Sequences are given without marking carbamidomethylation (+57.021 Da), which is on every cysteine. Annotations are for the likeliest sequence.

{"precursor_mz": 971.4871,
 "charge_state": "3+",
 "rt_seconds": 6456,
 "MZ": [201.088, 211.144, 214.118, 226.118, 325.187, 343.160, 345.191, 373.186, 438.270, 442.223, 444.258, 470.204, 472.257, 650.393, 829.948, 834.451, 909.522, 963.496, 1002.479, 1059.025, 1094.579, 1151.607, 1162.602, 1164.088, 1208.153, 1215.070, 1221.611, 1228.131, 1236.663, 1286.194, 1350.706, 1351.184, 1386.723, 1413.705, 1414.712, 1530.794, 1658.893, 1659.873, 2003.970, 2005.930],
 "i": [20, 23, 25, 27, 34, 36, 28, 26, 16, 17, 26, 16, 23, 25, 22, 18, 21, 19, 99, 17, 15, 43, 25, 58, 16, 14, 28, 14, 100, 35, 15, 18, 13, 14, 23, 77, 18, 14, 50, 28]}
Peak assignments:
2003.970 y17
1002.479 y17^2+
1059.025 y18^2+ +I
1164.088 y20^2+ +PL
226.118 b3 +GPA
373.186 b4 +F
472.257 b5 +V
909.522 b9
345.191 a4
444.258 a5
325.187 internal NPL
438.270 internal NPLI
Putative peptide: GPAFVNPLIPENAEEEELFKQGELNK (uncertain)

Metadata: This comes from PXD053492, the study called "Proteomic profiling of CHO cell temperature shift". Derived from Cricetulus griseus. Experimental condition: strain: CHO-K1 (monoclonal antibody producing); material: cells; medium: SFM-II; treatment: temperature shift to 31 °C. Protein cleavage by trypsin. Spectra were acquired by HCD fragmentation; the instrument was Orbitrap Eclipse.